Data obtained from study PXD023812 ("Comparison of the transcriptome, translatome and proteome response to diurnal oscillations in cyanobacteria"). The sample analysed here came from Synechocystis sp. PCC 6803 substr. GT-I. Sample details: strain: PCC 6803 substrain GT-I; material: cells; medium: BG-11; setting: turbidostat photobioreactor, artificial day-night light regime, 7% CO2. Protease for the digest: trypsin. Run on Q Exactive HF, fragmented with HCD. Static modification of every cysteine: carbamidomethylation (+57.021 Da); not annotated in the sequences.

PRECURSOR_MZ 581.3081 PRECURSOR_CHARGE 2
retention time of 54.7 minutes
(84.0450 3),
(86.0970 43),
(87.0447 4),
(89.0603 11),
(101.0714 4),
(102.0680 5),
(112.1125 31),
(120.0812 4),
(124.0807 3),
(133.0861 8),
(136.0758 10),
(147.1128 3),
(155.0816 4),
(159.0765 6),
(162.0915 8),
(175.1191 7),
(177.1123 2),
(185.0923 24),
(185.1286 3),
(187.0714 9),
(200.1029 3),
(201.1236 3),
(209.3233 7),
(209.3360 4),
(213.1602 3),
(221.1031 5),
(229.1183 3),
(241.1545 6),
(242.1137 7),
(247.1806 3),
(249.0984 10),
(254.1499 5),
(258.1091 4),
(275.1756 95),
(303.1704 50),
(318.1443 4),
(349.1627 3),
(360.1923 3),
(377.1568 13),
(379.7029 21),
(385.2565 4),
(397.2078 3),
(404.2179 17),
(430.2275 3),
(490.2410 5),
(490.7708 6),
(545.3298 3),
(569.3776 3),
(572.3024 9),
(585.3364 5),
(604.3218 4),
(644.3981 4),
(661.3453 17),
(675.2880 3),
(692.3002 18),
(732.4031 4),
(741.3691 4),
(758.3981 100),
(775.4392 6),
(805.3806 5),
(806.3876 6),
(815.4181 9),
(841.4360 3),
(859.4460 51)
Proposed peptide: QMFGEALPIR
Estimated probability: 0.85
Matched intensity: 11% | Cleavages seen: 3 of 9 | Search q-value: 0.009 | Species: Synechocystis sp. | Neutral mass: 1160.602 Da | Order not fixed by the main ion series: Q1-E5, A6-L7, P8-I9
Peak labels: 84.05 (E-H2O immonium), 86.10 (L/I immonium), 101.07 (a1), 120.08 (F immonium), 175.12 (y1), 385.26 (y3), 569.38 (y5), 572.30 (precursor-H2O²⁺)